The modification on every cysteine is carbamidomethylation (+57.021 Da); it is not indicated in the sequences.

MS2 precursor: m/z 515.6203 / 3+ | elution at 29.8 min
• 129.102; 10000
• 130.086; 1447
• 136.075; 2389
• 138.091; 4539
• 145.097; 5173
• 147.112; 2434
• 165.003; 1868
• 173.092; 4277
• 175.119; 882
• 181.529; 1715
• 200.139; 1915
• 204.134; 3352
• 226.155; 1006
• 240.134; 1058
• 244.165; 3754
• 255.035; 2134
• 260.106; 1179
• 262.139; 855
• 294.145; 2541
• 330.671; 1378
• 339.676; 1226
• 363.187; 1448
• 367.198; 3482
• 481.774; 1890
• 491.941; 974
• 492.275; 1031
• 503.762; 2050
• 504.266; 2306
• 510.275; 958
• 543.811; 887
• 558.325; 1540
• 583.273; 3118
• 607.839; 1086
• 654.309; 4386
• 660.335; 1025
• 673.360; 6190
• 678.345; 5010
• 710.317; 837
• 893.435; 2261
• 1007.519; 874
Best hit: AKMQASIEKGGSLPK
Confidence in the match: 0.90
PTMs: none
Formula: C66H117N19O21S
Theoretical neutral mass: 1543.8392 Da
Intensity explained: 33%
Backbone bonds with an ion: 7 of 14
Protein: Nucleophosmin (NPM1, P06748)
Location: 249-263
Protein's organism: Homo sapiens
Explained peaks:
mz,ion
129.102,y1-H2O
673.360,y13++
244.165,y2
147.112,y1
200.139,b2
558.325,y6
130.086,y1-NH3
607.839,y12++
492.275,y14+++ isotope
226.155,y2-H2O
491.941,y14+++
543.811,y11++

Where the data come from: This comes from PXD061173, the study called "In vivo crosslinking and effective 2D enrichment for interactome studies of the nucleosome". Species: Homo sapiens. The study improves an in vivo crosslinking mass spectrometry workflow using the azide-tagged crosslinker DSBSO, combining affinity enrichment on DBCO magnetic beads with size exclusion chromatography to map protein-protein interactions. Whole K562 cells or their nuclear extracts were crosslinked in replicates, and several SEC fractions per sample were analysed by LC-MS. The sample: strain: K562; material: whole cells; treatment: in vivo crosslinking with DSBSO; dose: 2 mM DSBSO; extract: DBCO bead affinity enrichment of crosslinked peptides, size exclusion fractionation; fraction: SEC fraction 9. Protease used: trypsin. Spectra were acquired by HCD fragmentation; the instrument was Orbitrap Eclipse.